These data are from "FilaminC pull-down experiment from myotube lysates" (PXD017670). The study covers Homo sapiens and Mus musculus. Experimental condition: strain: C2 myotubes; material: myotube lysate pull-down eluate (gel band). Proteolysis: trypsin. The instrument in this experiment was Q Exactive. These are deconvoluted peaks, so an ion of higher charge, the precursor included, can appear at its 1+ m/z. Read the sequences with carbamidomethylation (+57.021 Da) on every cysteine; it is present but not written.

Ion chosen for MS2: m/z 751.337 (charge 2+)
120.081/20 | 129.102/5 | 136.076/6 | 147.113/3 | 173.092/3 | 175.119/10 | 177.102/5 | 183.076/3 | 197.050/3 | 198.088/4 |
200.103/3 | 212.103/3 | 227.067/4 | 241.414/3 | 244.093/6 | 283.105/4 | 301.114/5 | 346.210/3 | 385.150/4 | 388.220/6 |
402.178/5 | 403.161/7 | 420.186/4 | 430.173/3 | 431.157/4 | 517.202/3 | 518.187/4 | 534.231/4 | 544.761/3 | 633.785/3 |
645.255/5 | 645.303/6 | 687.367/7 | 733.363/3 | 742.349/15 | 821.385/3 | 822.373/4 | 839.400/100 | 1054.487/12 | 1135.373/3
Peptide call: QDGFSQPPPGNSDR [secure, 99%]
Mods: none
Molecular formula: C62H92N20O24
Calculated monoisotopic mass: 1500.6593 Da
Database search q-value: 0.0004
Protein: Sorbin and SH3 domain containing 1 (Sorbs1, A0A5F8MPJ2)
Residues: 988-1001
Measured neutral mass: 1500.659 Da
Matched peaks: 175.119 [y1], 742.349 [y7], 839.400 [y8], 1054.487 [y10], 244.093 [b2], 301.114 [b3], 821.385 [y8-H2O], 822.373 [y8-NH3], 227.067 [b2-NH3], 283.105 [b3-H2O], 430.173 [b4-H2O], 431.157 [b4-NH3], 517.202 [b5-H2O], 518.187 [b5-NH3], 420.186 [int. GFSQ], 120.081 [imm F]